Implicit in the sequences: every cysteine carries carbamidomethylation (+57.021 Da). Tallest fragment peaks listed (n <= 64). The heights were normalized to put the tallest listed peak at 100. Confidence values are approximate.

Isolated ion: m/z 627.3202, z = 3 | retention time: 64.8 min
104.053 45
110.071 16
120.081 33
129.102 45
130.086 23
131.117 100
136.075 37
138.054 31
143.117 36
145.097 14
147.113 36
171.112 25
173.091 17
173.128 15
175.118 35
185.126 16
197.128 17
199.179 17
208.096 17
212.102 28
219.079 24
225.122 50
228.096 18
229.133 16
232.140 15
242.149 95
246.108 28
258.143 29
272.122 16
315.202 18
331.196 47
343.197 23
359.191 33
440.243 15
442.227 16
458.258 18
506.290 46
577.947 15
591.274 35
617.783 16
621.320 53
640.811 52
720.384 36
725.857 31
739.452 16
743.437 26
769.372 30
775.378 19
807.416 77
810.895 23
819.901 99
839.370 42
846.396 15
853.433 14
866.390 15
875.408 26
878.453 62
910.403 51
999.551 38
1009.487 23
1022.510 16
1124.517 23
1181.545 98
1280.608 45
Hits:
#1 LQTSGIVGDMASVDGSSKK - very strong
Theoretical neutral mass: 1878.9357 Da; Precursor error: +1.6 ppm; Explained intensity: 61%; Cleavages seen: 13 of 18; Precursor neutral mass: 1878.939 Da
Marked peaks: y1 at 147.11 | y5 at 506.29 | y6 at 621.32 | y7 at 720.38 | y8 at 807.42 | y9 at 878.45 | y10 at 1009.49 | y11 at 1124.52 | y12 at 1181.55 | y12^2 at 591.27 | y13 at 1280.61 | y13^2 at 640.81 | y15^2 at 725.86 | y16^2 at 769.37 | y17^2 at 819.90 | b2 at 242.15 | b3 at 343.20 | y1-H2O at 129.10 | y1-NH3 at 130.09 | y17-H2O^2 at 810.90 | y18-NH3^2 at 875.41 | b2-NH3 at 225.12 | b9-H2O at 853.43 | a3 at 315.20 | int GI-CO at 143.12 | int GI at 171.11 | int TSG-H2O at 228.10 | int TSG at 246.11 | int SGI at 258.14 | int VGD at 272.12 | int TSGI at 359.19 | immonium M at 104.05

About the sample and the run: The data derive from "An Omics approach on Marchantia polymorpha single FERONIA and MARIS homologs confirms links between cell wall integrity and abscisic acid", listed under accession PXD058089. The sample is from Marchantia polymorpha. Experimental condition: run type: fraction series; material: thallus with rhizoids; pooled conditions: Tak-1, Tak-2, Mpfer-1, Mpmri-1; extract: strong cation exchange fractionation; fraction: SCX fraction 7. Proteins were cut into peptides with trypsin. MS/MS on Q Exactive Plus, fragmentation by HCD.